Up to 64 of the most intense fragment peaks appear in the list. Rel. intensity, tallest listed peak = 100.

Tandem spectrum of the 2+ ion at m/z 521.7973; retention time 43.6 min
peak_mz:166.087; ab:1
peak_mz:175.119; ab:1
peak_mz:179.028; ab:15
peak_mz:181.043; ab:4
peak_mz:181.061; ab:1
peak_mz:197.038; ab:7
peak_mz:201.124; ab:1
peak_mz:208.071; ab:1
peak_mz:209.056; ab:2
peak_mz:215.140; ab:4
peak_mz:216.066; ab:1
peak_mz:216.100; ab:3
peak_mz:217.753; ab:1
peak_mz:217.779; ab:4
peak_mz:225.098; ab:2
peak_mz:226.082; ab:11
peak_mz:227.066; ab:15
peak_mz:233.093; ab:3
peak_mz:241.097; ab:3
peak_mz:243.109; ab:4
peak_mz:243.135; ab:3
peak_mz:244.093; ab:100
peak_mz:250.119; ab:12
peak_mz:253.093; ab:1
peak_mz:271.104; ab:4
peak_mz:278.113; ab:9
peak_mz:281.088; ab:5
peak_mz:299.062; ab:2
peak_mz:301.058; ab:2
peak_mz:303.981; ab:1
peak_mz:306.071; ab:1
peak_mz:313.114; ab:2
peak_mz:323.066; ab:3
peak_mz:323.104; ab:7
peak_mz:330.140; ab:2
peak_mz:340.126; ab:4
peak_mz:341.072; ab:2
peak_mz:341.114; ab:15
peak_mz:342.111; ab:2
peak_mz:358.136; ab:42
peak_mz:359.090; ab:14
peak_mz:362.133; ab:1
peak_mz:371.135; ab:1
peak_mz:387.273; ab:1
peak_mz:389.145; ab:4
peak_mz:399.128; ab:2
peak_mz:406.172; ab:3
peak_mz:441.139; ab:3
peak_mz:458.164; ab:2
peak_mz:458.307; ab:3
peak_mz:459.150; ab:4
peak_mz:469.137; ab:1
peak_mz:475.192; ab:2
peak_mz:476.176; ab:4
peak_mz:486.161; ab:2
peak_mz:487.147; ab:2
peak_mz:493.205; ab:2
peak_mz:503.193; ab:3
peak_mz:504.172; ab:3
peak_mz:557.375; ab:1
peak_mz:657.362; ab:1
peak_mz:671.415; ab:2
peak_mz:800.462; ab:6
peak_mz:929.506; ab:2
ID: LEENVAIVR 0.90
Modified residues: none | Chemical formula: C45H79N13O15 | Calculated mass: 1041.5819 Da | Matched intensity: 6% | Bonds covered: 7 of 8 | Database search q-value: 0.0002 | Protein: 2-oxoglutarate dehydrogenase-like, mitochondrial (ogdhl, E7FGK9) | Position in protein: 906-914 | Precursor neutral mass: 1041.580 Da | Order taken from the database: I7-V8
Matched peaks:
175.119  y1
215.140  a2
243.135  b2
387.273  y3
458.307  y4
557.375  y5
671.415  y6
800.462  y7
929.506  y8

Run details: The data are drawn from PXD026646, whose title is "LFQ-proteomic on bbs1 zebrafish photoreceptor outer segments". Origin (species): Danio rerio. Study of the role of Bbs1/BBSome in zebrafish photoreceptor outer segment protein composition. Outer segments were mechanically isolated and sucrose-gradient enriched from adult (5 month) zygotic bbs1 mutants and wild-type sibling controls (4 pooled samples each) and analysed by label-free quantitative proteomics. Sample details: material: photoreceptor outer segments (retina); genotype: bbs1 knockout; time: adult, 5 months; extract: sucrose gradient enriched outer segments. The enzyme used for digestion was trypsin. Note that the data were acquired on Q Exactive HF with HCD fragmentation.